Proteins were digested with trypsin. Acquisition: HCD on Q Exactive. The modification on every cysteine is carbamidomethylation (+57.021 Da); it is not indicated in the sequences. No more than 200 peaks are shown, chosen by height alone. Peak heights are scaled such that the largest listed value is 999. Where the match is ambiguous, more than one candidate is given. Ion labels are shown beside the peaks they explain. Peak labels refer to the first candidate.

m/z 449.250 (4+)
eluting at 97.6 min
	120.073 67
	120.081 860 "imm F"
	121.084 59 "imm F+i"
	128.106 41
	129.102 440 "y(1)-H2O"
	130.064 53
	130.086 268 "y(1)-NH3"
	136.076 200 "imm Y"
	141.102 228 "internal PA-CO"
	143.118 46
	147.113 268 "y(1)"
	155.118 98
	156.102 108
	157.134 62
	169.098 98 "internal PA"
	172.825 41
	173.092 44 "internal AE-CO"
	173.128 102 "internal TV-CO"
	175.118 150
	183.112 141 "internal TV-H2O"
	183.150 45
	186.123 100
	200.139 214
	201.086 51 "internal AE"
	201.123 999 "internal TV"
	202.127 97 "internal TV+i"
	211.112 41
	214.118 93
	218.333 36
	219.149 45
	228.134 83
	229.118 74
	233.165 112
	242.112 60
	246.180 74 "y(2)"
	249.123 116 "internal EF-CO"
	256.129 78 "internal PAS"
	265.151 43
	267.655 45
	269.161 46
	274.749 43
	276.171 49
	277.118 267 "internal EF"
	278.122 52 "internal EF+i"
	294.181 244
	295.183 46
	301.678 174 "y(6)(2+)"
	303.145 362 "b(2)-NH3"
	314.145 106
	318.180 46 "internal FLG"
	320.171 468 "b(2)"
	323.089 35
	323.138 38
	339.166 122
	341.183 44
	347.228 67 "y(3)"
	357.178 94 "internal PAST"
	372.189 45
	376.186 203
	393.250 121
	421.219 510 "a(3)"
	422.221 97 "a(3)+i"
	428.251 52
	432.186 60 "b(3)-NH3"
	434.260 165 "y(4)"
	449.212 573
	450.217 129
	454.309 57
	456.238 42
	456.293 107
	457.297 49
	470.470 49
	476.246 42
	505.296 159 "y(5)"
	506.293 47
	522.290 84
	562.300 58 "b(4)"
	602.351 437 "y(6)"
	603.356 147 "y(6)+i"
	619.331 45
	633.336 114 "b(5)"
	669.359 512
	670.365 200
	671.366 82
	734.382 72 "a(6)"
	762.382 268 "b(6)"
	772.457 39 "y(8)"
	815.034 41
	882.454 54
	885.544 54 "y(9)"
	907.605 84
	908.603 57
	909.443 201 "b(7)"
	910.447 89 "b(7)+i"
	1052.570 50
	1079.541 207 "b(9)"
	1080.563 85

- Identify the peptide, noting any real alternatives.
  YREIAEFLGLPASTVK
ID confidence: 99%

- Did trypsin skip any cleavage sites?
  The count is 1, after R2.

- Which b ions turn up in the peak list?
  b2, b4, b5, b6, b7 and b9.